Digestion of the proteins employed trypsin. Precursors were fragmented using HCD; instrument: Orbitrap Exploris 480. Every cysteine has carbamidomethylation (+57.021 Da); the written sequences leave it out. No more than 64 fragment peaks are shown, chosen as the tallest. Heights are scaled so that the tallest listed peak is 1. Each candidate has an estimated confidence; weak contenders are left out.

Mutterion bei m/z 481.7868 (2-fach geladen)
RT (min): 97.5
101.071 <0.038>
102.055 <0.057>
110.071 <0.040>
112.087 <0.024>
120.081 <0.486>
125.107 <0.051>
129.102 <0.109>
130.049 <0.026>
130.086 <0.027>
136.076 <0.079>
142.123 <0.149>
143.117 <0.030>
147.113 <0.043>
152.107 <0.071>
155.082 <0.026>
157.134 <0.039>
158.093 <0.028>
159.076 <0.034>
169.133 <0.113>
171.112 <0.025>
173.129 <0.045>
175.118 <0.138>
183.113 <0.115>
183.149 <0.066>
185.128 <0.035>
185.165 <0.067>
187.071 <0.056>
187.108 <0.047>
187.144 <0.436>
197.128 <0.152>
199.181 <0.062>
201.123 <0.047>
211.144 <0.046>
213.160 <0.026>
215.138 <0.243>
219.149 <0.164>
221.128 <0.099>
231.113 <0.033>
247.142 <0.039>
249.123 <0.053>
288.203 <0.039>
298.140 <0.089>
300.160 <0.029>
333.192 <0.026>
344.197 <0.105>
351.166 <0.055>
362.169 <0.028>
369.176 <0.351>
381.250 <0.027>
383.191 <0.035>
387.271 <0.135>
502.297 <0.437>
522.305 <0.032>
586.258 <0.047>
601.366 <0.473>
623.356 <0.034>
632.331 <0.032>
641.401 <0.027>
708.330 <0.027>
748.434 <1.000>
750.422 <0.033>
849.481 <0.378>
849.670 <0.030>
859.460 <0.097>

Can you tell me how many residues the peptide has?
It has 8 residues.

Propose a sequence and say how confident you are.
LTFVDVIR (99%)

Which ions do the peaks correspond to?
| m/z | ion |
|---|---|
| 748.43 | y6 |
| 120.08 | imm(F) |
| 601.37 | y5 |
| 502.30 | y4 |
| 187.14 | a2 |
| 849.48 | y7 |
| 215.14 | b2 |
| 219.15 | internal FV-28 |
| 197.13 | b2-18 |
| 175.12 | y1 |
| 387.27 | y3 |
| 344.20 | b3-18 |
| 221.13 | internal TF-28 |
| 185.17 | internal VI-28 |
| 249.12 | internal TF |
| 247.14 | internal FV |
| 288.20 | y2 |
| 231.11 | internal TF-18 |
| 362.17 | internal FVD |
| 158.09 | y1-17 |
| 213.16 | internal VI |
| 112.09 | imm(R-17) |

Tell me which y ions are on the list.
y1, y2, y3, y4, y5, y6 and y7.